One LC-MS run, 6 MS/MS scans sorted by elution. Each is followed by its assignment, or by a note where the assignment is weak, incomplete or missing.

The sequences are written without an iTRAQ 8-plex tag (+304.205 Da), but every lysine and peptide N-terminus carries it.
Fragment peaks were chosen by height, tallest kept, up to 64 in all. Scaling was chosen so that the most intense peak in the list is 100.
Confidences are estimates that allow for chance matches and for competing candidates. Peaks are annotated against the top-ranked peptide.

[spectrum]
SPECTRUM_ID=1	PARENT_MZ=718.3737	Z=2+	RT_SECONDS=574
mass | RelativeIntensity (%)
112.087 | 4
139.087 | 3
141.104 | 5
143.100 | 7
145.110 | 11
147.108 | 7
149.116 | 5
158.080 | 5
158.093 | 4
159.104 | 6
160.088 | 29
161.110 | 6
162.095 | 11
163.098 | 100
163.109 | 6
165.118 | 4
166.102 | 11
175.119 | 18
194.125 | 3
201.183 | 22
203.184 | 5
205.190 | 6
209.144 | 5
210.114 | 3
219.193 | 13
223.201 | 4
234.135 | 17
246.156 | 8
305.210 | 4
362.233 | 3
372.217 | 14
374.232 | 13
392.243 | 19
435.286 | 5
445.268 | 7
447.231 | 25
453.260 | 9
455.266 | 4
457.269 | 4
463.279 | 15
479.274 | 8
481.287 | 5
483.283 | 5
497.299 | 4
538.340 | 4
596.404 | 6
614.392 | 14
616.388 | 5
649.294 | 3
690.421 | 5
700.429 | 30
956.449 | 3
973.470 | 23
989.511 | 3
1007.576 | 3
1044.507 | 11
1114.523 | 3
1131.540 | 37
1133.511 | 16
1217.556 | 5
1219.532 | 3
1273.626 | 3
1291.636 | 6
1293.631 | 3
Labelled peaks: 175.119 (y1 +R) | 447.231 (y4 +SQG) | 649.294 (y6 +SD) | 973.470 (y9 +PLN) | 1044.507 (y10 +A) | 392.243 (b1 +S) | 463.279 (b2 +A) | 989.511 (b7) | 158.093 (y1-NH3) | 956.449 (y9-NH3) | 445.268 (b2-H2O) | 435.286 (a2) | 112.087 (immonium R-NH3) | 305.210 (tag ion)
Suggested sequence: SAPLNSDSQGR [confident]
PTMs: only the fixed ones
Chemical formula: C51[13C]7H98N19[15N]O22
Calculated mass: 1434.7370 Da
Mass error: -2.9 ppm
Backbone bonds with an ion: 5 of 10
Measured neutral mass: 1434.733 Da

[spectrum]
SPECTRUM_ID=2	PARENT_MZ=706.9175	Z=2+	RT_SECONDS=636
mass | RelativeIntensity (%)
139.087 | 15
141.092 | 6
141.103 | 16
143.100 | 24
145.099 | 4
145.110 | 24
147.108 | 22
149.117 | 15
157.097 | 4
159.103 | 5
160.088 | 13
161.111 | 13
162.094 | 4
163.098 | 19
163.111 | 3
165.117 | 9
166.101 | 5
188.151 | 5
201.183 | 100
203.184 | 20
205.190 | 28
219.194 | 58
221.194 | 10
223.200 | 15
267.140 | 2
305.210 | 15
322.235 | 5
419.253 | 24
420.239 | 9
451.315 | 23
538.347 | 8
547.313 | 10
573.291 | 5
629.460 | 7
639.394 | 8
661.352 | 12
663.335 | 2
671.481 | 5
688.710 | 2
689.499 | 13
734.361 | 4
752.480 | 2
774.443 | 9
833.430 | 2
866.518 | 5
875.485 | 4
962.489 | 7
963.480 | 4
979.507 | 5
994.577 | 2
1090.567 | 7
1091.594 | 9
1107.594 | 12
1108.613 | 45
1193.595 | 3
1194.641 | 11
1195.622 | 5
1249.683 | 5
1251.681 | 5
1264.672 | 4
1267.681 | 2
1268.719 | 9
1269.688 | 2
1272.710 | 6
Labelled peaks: 451.315 (y1 +K) | 538.347 (y2 +S) | 639.394 (y3 +T) | 752.480 (y4 +L) | 866.518 (y5 +N) | 994.577 (y6 +Q) | 419.253 (b1 +N) | 547.313 (b2 +Q) | 661.352 (b3 +N) | 774.443 (b4 +L) | 875.485 (b5 +T) | 305.210 (tag ion)
Suggested sequence: NQNLTSK [probable]
PTMs: only the fixed ones
Chemical formula: C46[13C]14H105N17[15N]2O19
Calculated mass: 1411.8245 Da
Mass error: -2.8 ppm
Backbone bonds with an ion: 6 of 6
Measured neutral mass: 1411.820 Da

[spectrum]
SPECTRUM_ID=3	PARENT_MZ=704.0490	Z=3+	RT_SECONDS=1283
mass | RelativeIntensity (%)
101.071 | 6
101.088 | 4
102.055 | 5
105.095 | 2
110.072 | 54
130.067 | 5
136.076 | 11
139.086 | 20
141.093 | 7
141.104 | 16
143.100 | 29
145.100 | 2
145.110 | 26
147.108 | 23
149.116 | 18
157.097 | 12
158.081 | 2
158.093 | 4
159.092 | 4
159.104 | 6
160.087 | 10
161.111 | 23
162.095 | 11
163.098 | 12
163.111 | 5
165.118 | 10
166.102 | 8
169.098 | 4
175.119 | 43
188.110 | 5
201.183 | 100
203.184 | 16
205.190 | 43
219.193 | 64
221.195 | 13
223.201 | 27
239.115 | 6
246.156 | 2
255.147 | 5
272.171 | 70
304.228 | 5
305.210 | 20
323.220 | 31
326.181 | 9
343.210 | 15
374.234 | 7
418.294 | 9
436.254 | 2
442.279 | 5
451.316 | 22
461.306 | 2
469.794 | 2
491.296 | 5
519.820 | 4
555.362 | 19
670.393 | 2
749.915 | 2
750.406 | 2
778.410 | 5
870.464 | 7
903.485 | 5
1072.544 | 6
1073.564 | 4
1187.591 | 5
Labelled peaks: 175.119 (y1 +R) | 246.156 (y2 +A) | 343.210 (y3 +P) | 442.279 (y4 +V) | 555.362 (y5 +L) | 670.393 (y6 +D) | 870.464 (y8 +EA) | 1072.544 (y10 +SD) | 491.296 (b1 +W) | 519.820 (b3^2+ +KD) | 778.410 (b8^2+) | 158.093 (y1-NH3) | 326.181 (y3-NH3) | 102.055 (immonium E) | 159.092 (immonium W)
Suggested sequence: WKDSDEADLVPAR [probable]
PTMs: only the fixed ones
Chemical formula: C79[13C]14H148N24[15N]2O29
Calculated mass: 2109.1316 Da
Mass error: -3.0 ppm
Backbone bonds with an ion: 9 of 12
Measured neutral mass: 2109.125 Da

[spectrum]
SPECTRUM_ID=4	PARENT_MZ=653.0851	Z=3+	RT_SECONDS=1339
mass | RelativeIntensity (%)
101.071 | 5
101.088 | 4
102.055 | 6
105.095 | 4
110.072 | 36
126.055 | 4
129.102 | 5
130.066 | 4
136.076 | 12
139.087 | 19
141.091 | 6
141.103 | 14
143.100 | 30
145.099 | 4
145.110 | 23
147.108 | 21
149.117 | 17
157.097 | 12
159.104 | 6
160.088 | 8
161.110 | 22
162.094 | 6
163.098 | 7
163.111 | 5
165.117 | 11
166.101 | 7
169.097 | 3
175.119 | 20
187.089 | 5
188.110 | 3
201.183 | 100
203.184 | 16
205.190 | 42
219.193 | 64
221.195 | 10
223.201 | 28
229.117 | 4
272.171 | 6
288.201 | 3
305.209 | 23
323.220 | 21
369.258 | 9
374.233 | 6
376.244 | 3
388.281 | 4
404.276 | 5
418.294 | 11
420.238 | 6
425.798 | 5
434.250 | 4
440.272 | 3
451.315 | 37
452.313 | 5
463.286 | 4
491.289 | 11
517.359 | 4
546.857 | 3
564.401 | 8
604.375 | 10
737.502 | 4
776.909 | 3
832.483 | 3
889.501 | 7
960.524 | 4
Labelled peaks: 451.315 (y1 +K) | 564.401 (y2 +L) | 737.502 (b1 +K) | 369.258 (b1^2+) | 425.798 (b2^2+ +L) | 546.857 (b4^2+ +LE) | 102.055 (immonium E) | 305.209 (tag ion)
Suggested sequence: KLLEATELK [probable]
PTMs: only the fixed ones
Chemical formula: C68[13C]21H157N20[15N]3O24
Calculated mass: 1956.2387 Da
Mass error: -2.7 ppm
Backbone bonds with an ion: 5 of 8
Measured neutral mass: 1956.233 Da

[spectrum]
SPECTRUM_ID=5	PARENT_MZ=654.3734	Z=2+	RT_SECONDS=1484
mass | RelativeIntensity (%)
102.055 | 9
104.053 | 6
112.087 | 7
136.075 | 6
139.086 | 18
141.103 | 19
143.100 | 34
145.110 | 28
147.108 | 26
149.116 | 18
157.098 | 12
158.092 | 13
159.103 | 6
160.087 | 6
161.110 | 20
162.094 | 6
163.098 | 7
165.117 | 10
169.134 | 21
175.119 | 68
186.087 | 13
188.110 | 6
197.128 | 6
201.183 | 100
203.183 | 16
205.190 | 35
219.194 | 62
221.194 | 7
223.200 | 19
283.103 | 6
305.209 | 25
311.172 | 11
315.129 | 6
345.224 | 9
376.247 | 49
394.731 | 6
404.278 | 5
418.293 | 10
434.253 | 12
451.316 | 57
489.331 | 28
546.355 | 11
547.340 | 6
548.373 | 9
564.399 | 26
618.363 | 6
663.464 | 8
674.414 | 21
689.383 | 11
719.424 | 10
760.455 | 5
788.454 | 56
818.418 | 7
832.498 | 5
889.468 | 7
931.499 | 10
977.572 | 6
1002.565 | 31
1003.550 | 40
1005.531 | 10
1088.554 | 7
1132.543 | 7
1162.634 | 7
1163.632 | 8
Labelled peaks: 175.119 (y1 +R) | 345.224 (y3 +GI) | 158.092 (y1-NH3) | 102.055 (immonium E) | 112.087 (immonium R-NH3)
Suggested sequence: SLSELEGIR [possible] or ALEAAQMIR with an M+1 precursor [unlikely]
Measured neutral mass: 1306.732 Da

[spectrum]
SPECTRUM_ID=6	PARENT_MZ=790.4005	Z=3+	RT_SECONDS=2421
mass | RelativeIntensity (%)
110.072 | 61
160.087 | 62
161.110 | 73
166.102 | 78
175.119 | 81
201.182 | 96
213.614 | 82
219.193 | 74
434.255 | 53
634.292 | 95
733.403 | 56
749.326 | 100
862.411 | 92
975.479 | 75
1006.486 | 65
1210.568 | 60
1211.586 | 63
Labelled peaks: 175.119 (y1 +R) | 634.292 (y6) | 749.326 (y7 +D) | 862.411 (y8 +I) | 975.479 (y9 +L) | 434.255 (b1 +E) | 733.403 (b4 +LGE) | 1006.486 (b7 +ESG) | 1210.568 (b9 +FG)
Suggested sequence: ELGEESGFGLALIDAGEAMR [probable]
PTMs: only the fixed ones
Chemical formula: C95[13C]7H165N26[15N]O35S
Calculated mass: 2368.1887 Da
Mass error: -3.8 ppm
Backbone bonds with an ion: 9 of 19
Measured neutral mass: 2368.180 Da

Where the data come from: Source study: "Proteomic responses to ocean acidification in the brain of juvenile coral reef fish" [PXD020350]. Species of origin: Acanthochromis polyacanthus. Sample details: material: whole brain; time: juvenile, 5 weeks old; extract: protein, tryptic peptides, SCX fractionated; mixed channels: control and elevated CO2 (short-term, long-term, inter-generational) for sensitive and tolerant parental phenotypes. Proteolysis: trypsin. The spectra were recorded on Q Exactive HF.